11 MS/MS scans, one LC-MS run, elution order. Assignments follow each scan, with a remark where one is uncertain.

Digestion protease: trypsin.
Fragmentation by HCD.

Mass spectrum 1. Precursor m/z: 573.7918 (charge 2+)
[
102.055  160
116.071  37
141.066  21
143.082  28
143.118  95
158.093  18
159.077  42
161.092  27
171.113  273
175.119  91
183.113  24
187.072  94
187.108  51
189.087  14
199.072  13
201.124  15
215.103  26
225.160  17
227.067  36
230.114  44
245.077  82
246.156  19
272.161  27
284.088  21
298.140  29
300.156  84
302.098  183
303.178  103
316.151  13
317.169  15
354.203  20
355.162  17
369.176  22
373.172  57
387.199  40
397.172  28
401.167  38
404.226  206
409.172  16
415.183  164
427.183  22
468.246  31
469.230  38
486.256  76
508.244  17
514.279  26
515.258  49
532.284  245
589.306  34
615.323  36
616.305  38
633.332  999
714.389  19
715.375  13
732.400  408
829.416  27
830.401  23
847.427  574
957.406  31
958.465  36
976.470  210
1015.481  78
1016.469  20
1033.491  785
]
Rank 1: LGEDVTQTGAR (99%)
Mods: none | Theoretical neutral mass: 1145.5677 Da | Bonds covered: 10 of 10 | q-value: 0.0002 | Observed mass: 1145.569 Da | Peptide ends: one end was not made by the enzyme
Matched peaks:
* 102.055 = immonium E
* 141.066 = internal TG-H2O
* 143.118 = a2
* 158.093 = y1-NH3
* 159.077 = internal TG
* 171.113 = b2
* 175.119 = y1
* 183.113 = internal VT-H2O
* 187.072 = internal GE
* 187.108 = internal DV-CO
* 201.124 = internal VT
* 215.103 = internal DV
* 227.067 = internal ED-H2O
* 230.114 = internal TQ
* 245.077 = internal ED
* 246.156 = y2
* 272.161 = a3
* 284.088 = internal GED-H2O
* 298.140 = internal DVT-H2O
* 300.156 = b3
* 302.098 = internal GED
* 303.178 = y3
* 316.151 = internal DVT
* 317.169 = y6^2
* 387.199 = y4-NH3
* 397.172 = b4-H2O
* 401.167 = internal GEDV
* 404.226 = y4
* 415.183 = b4
* 508.244 = y10-H2O^2
* 514.279 = y5-H2O
* 515.258 = y5-NH3
* 532.284 = y5
* 615.323 = y6-H2O
* 616.305 = y6-NH3
* 633.332 = y6
* 714.389 = y7-H2O
* 715.375 = y7-NH3
* 732.400 = y7
* 829.416 = y8-H2O
* 830.401 = y8-NH3
* 847.427 = y8
* 958.465 = y9-H2O
* 976.470 = y9
* 1015.481 = y10-H2O
* 1016.469 = y10-NH3
* 1033.491 = y10

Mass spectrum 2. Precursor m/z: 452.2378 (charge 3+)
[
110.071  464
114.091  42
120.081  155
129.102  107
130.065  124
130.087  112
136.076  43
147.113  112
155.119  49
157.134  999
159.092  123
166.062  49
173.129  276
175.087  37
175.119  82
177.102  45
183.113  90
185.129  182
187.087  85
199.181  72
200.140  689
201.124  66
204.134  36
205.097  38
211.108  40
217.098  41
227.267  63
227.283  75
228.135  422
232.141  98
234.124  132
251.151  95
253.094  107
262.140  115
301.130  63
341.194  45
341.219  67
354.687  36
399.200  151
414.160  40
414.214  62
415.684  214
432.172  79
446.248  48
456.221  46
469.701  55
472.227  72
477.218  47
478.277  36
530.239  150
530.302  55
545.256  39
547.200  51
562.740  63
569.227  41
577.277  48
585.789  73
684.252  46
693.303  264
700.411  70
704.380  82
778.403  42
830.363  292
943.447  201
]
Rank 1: ALNIIHYMHDK (75%) / ALNLIHYMHDK (20%)
These differ only by I and L, which have the same mass.
Observed mass: 1353.692 Da
Matched peaks, assuming the first:
* 110.071 = immonium H
* 129.102 = y1-H2O
* 130.087 = y1-NH3
* 136.076 = immonium Y
* 147.113 = y1
* 157.134 = a2
* 185.129 = b2
* 200.140 = internal LN-CO
* 228.135 = internal LN
* 251.151 = internal IH
* 253.094 = internal HD
* 262.140 = y2
* 301.130 = internal HY
* 341.219 = internal LNI
* 399.200 = y3
* 414.214 = internal IHY
* 415.684 = y6^2
* 432.172 = internal HYM
* 472.227 = y7^2
* 478.277 = internal NIIH
* 530.239 = y4
* 545.256 = internal IHYM
* 547.200 = internal YMHD
* 569.227 = internal HYMH
* 577.277 = y9-NH3^2
* 585.789 = y9^2
* 693.303 = y5
* 830.363 = y6
* 943.447 = y7

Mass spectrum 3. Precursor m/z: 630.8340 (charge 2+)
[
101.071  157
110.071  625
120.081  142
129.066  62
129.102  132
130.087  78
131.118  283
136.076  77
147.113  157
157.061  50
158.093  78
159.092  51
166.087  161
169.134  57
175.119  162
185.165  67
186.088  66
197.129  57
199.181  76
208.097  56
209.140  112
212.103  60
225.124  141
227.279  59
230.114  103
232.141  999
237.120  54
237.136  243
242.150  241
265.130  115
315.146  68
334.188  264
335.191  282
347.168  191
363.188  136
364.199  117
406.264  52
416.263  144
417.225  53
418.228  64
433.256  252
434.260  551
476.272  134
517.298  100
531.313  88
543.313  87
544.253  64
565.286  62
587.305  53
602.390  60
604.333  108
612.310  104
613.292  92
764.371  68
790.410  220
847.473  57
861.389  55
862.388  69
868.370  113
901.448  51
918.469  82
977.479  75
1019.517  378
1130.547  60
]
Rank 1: LQTQWQLSEK (99%)
Mods: none | Theoretical neutral mass: 1259.6510 Da | Bonds covered: 7 of 9 | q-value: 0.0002 | Observed mass: 1259.653 Da | Peptide ends: one end was not made by the enzyme
Matched peaks:
* 101.071 = immonium Q
* 129.102 = y1-H2O
* 130.087 = y1-NH3
* 147.113 = y1
* 159.092 = immonium W
* 225.124 = b2-NH3
* 242.150 = b2
* 363.188 = y3
* 476.272 = y4
* 544.253 = internal QTQW
* 565.286 = y9-H2O^2
* 587.305 = y5-NH3
* 604.333 = y5
* 790.410 = y6
* 901.448 = y7-NH3
* 918.469 = y7
* 1019.517 = y8
* 1130.547 = y9-NH3

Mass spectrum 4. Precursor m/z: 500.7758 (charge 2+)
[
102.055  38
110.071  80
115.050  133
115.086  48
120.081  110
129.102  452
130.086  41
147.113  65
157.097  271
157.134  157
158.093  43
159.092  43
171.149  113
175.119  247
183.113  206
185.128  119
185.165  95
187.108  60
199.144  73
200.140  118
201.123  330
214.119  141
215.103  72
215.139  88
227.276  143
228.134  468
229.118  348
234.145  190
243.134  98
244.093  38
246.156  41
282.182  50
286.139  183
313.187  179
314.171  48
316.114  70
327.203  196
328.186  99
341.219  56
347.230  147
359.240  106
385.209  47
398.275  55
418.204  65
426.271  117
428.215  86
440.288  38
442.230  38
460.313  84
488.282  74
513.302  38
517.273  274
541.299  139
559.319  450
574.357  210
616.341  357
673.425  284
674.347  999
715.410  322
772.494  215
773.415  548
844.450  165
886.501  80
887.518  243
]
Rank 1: [+43.0058]-ALVDAELAR (85%) / none of these (15%)
Mods: carbamylation on the N-terminus | Theoretical neutral mass: 999.5349 Da | Bonds covered: 8 of 8 | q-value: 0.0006 | Observed mass: 999.537 Da
Matched peaks:
* 102.055 = immonium E
* 115.050 = b1
* 158.093 = y1-NH3
* 175.119 = y1
* 200.140 = a2
* 228.134 = b2
* 246.156 = y2
* 286.139 = internal VDA
* 314.171 = internal AEL
* 316.114 = internal DAE
* 327.203 = b3
* 328.186 = internal LVD
* 359.240 = y3
* 385.209 = internal AELA
* 442.230 = b4
* 488.282 = y4
* 559.319 = y5
* 674.347 = y6
* 773.415 = y7
* 886.501 = y8

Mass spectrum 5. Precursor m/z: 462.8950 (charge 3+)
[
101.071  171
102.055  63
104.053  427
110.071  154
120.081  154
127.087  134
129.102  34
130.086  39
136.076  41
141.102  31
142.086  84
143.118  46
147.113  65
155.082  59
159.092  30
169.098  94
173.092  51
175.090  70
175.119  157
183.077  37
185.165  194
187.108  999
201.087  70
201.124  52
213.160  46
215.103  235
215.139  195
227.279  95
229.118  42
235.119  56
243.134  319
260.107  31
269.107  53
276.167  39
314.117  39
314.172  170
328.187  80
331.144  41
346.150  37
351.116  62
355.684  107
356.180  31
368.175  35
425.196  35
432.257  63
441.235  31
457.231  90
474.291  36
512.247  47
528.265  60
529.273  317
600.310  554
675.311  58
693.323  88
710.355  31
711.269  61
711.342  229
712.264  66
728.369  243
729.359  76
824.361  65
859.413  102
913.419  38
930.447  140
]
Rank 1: DVLEAMQAD[-18.0106]SGIR (90%)
Mods: dehydration on D9 | Theoretical neutral mass: 1385.6609 Da | Bonds covered: 9 of 12 | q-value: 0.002 | Observed mass: 1385.663 Da
Matched peaks:
* 101.071 = immonium Q
* 102.055 = immonium E
* 104.053 = immonium M
* 173.092 = internal EA-CO
* 175.119 = y1
* 183.077 = internal EA-H2O
* 185.165 = internal VL-CO
* 187.108 = a2
* 201.087 = internal EA
* 213.160 = internal VL
* 215.103 = b2
* 215.139 = internal LE-CO
* 243.134 = internal LE
* 260.107 = internal MQ
* 314.172 = internal LEA
* 328.187 = b3
* 331.144 = internal AMQ
* 355.684 = y7-H2O^2
* 432.257 = y4
* 457.231 = b4
* 512.247 = y5-NH3
* 528.265 = b5
* 529.273 = y5
* 600.310 = y6
* 710.355 = y7-H2O
* 711.342 = y7-NH3
* 728.369 = y7
* 859.413 = y8
* 913.419 = y9-NH3
* 930.447 = y9

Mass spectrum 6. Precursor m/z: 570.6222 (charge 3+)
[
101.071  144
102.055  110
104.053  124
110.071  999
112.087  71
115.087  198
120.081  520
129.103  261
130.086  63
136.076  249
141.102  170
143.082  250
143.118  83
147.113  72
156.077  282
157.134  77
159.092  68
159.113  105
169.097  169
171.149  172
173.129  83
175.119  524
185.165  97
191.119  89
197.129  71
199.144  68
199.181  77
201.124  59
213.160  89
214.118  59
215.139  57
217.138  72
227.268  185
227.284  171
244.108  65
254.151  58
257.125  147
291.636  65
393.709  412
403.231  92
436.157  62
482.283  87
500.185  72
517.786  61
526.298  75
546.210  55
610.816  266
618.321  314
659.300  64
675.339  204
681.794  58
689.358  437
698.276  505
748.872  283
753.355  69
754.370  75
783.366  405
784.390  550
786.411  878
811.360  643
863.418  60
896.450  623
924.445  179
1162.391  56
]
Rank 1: AAAFEGELIPASQIDR + a sodium ion in place of a proton (+21.982 Da) (site open) (90%)
Observed mass: 1708.845 Da
Matched peaks:
* 101.071 = immonium Q
* 102.055 = immonium E
* 112.087 = immonium R-NH3
* 115.087 = a2
* 120.081 = immonium F
* 141.102 = internal PA-CO
* 143.082 = b2
* 169.097 = internal PA
* 175.119 = y1
* 214.118 = b3
* 393.709 = y7^2
* 403.231 = y3
* 610.816 = y11^2
* 618.321 = y5
* 675.339 = y12^2
* 689.358 = y6
* 698.276 = b7
* 748.872 = y13^2
* 783.366 = a8
* 784.390 = y14^2
* 786.411 = y7
* 811.360 = b8
* 896.450 = a9
* 924.445 = b9

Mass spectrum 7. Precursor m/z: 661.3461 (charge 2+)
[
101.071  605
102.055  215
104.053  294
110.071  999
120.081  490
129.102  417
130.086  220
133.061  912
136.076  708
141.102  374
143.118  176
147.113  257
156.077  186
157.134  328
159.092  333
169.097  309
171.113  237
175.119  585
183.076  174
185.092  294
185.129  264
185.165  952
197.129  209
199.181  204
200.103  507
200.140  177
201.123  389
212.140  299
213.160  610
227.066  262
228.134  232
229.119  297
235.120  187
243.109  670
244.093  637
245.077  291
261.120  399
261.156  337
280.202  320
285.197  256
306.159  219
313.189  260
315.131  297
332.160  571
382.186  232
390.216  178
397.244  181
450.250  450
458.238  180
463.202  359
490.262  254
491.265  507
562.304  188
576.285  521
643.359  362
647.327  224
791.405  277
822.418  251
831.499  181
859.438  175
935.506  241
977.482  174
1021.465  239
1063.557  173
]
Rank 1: IVTTPAYMLAQN (85%) / none of these (15%)
Mods: none | Theoretical neutral mass: 1320.6748 Da | Bonds covered: 5 of 11 | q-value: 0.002 | Observed mass: 1320.678 Da | Peptide ends: one end was not made by the enzyme
Matched peaks:
* 101.071 = immonium Q
* 104.053 = immonium M
* 133.061 = y1
* 136.076 = immonium Y
* 185.165 = a2
* 213.160 = b2
* 243.109 = y2-H2O
* 244.093 = y2-NH3
* 261.120 = y2
* 313.189 = internal LAQ
* 315.131 = y3-NH3
* 332.160 = y3
* 397.244 = b4-H2O
* 463.202 = internal PAYM
* 576.285 = y5
* 647.327 = internal PAYMLA
* 859.438 = b8-H2O

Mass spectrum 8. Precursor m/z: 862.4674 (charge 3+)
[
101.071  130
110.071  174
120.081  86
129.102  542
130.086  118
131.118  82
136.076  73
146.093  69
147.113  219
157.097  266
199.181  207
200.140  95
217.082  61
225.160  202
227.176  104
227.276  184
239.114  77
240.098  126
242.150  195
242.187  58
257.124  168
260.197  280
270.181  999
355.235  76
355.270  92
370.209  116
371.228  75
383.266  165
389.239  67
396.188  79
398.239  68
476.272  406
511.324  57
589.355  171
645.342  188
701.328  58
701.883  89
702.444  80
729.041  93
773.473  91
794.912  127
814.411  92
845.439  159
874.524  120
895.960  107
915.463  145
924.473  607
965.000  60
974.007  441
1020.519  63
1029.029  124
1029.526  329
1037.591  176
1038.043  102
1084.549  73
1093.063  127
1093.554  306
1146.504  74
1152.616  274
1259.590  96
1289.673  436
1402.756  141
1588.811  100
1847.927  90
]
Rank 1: GVLLQQVGTTGEIHDYTALISELK (99%)
Mods: none | Theoretical neutral mass: 2584.3748 Da | Bonds covered: 21 of 23 | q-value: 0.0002 | Observed mass: 2584.380 Da | Peptide ends: one end was not made by the enzyme
Matched peaks:
* 101.071 = immonium Q
* 110.071 = immonium H
* 129.102 = a2
* 130.086 = y1-NH3
* 136.076 = immonium Y
* 147.113 = y1
* 157.097 = b2
* 199.181 = internal LL-CO
* 217.082 = internal SE
* 227.176 = internal LL
* 242.150 = internal LQ
* 242.187 = a3
* 257.124 = internal QQ
* 260.197 = y2
* 270.181 = b3
* 355.235 = internal LLQ
* 355.270 = a4
* 370.209 = internal LQQ
* 371.228 = y3-H2O
* 383.266 = b4
* 389.239 = y3
* 476.272 = y4
* 511.324 = b5
* 589.355 = y5
* 645.342 = y11^2
* 701.883 = y12^2
* 702.444 = y6
* 773.473 = y7
* 794.912 = y14^2
* 845.439 = y15^2
* 874.524 = y8
* 895.960 = y16^2
* 915.463 = y17-H2O^2
* 924.473 = y17^2
* 965.000 = y18-H2O^2
* 974.007 = y18^2
* 1029.029 = y19-H2O^2
* 1029.526 = y19-NH3^2
* 1037.591 = y9
* 1038.043 = y19^2
* 1093.063 = y20-H2O^2
* 1093.554 = y20-NH3^2
* 1152.616 = y10
* 1289.673 = y11
* 1402.756 = y12
* 1588.811 = y14
* 1847.927 = y17

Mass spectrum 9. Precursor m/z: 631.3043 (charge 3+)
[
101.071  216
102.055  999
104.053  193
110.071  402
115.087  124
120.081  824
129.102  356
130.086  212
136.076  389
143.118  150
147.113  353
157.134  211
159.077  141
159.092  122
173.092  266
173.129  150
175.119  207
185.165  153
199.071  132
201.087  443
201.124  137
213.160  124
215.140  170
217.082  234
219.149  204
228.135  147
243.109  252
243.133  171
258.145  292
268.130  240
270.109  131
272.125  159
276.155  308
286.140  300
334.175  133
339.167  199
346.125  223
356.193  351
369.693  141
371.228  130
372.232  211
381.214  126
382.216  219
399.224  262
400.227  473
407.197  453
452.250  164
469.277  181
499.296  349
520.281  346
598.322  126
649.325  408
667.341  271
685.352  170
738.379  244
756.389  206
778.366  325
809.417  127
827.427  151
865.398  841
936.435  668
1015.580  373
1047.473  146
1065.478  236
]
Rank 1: QNLIESAAEASEELMEK (99%)
Mods: none | Theoretical neutral mass: 1890.8881 Da | Bonds covered: 15 of 16 | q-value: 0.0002 | Observed mass: 1890.891 Da | Peptide ends: one end was not made by the enzyme
Matched peaks:
* 101.071 = a1
* 102.055 = immonium E
* 104.053 = immonium M
* 129.102 = y1-H2O
* 130.086 = y1-NH3
* 147.113 = y1
* 159.077 = internal SA
* 173.092 = internal AE-CO
* 199.071 = internal ES-H2O
* 201.087 = internal AE
* 215.140 = internal IE-CO
* 217.082 = internal ES
* 228.135 = internal NL
* 243.109 = b2
* 243.133 = internal IE
* 258.145 = y2-H2O
* 272.125 = internal AAE
* 276.155 = y2
* 339.167 = b3-NH3
* 346.125 = internal SEE
* 356.193 = b3
* 407.197 = y3
* 452.250 = b4-NH3
* 469.277 = b4
* 520.281 = y4
* 598.322 = b5
* 649.325 = y5
* 667.341 = b6-H2O
* 685.352 = b6
* 738.379 = b7-H2O
* 756.389 = b7
* 778.366 = y6
* 809.417 = b8-H2O
* 827.427 = b8
* 865.398 = y7
* 936.435 = y8
* 1047.473 = y9-H2O
* 1065.478 = y9

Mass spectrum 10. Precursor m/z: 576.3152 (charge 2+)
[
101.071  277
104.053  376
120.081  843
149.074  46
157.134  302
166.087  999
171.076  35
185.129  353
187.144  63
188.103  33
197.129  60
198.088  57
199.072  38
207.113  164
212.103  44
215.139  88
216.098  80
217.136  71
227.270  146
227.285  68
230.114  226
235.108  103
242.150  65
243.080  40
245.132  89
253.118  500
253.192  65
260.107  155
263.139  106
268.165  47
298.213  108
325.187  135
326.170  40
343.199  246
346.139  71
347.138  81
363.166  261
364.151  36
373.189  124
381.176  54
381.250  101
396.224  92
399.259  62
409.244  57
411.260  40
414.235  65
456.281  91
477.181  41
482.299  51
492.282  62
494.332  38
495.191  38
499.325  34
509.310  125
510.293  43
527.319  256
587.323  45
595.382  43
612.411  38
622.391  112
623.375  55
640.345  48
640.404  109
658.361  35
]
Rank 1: LALTQLMQSF (90%)
Mods: none | Theoretical neutral mass: 1150.6056 Da | Bonds covered: 8 of 9 | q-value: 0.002 | Observed mass: 1150.616 Da | Peptide ends: one end was not made by the enzyme
Matched peaks:
* 101.071 = immonium Q
* 104.053 = immonium M
* 120.081 = immonium F
* 157.134 = a2
* 166.087 = y1
* 185.129 = b2
* 187.144 = internal LT-CO
* 188.103 = internal QS-CO
* 197.129 = internal LT-H2O
* 198.088 = internal QS-H2O
* 212.103 = internal TQ-H2O
* 215.139 = internal LT
* 216.098 = internal QS
* 217.136 = internal LM-CO
* 230.114 = internal TQ
* 235.108 = y2-H2O
* 242.150 = internal QL
* 245.132 = internal LM
* 253.118 = y2
* 260.107 = internal MQ
* 298.213 = b3
* 325.187 = internal LTQ-H2O
* 343.199 = internal LTQ
* 347.138 = internal MQS
* 363.166 = y3-H2O
* 364.151 = y3-NH3
* 373.189 = internal QLM
* 381.176 = y3
* 381.250 = b4-H2O
* 399.259 = b4
* 414.235 = internal ALTQ
* 456.281 = internal LTQL
* 495.191 = y4-NH3
* 499.325 = a5
* 509.310 = b5-H2O
* 510.293 = b5-NH3
* 527.319 = b5
* 612.411 = a6
* 622.391 = b6-H2O
* 623.375 = b6-NH3
* 640.404 = b6

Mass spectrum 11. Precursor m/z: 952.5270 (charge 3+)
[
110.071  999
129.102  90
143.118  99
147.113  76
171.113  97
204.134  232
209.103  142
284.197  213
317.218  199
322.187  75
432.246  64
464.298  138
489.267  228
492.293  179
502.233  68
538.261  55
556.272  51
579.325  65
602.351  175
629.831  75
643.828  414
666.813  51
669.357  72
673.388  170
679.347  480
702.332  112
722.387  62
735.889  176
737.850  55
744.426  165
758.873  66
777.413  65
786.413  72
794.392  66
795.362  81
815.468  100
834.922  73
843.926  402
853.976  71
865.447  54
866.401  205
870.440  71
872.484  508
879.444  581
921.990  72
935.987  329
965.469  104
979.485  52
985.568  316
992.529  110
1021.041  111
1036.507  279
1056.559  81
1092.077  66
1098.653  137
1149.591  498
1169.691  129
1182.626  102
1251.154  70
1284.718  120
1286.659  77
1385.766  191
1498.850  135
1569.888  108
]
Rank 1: GLLAHSDGDVALHALTDALLGAAALGDIGK (90%)
Mods: none | Theoretical neutral mass: 2854.5189 Da | Bonds covered: 26 of 29 | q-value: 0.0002 | Observed mass: 2854.559 Da
Matched peaks:
* 110.071 = immonium H
* 129.102 = y1-H2O
* 143.118 = a2
* 147.113 = y1
* 171.113 = b2
* 204.134 = y2
* 209.103 = internal AH
* 284.197 = b3
* 317.218 = y3
* 322.187 = internal LAH
* 432.246 = y4
* 464.298 = a5
* 489.267 = y5
* 492.293 = b5
* 579.325 = b6
* 602.351 = y6
* 643.828 = b13^2
* 673.388 = y7
* 679.347 = b14^2
* 735.889 = b15^2
* 744.426 = y8
* 777.413 = b16-H2O^2
* 786.413 = b16^2
* 815.468 = y9
* 834.922 = b17-H2O^2
* 843.926 = b17^2
* 853.976 = y18^2
* 866.401 = b9
* 870.440 = b18-H2O^2
* 872.484 = y10
* 879.444 = b18^2
* 935.987 = b19^2
* 965.469 = b10
* 985.568 = y11
* 992.529 = b20^2
* 1021.041 = b21^2
* 1036.507 = b11
* 1056.559 = b22^2
* 1092.077 = b23^2
* 1098.653 = y12
* 1149.591 = b12
* 1169.691 = y13
* 1182.626 = y25^2
* 1251.154 = y26^2
* 1284.718 = y14
* 1286.659 = b13
* 1385.766 = y15
* 1498.850 = y16
* 1569.888 = y17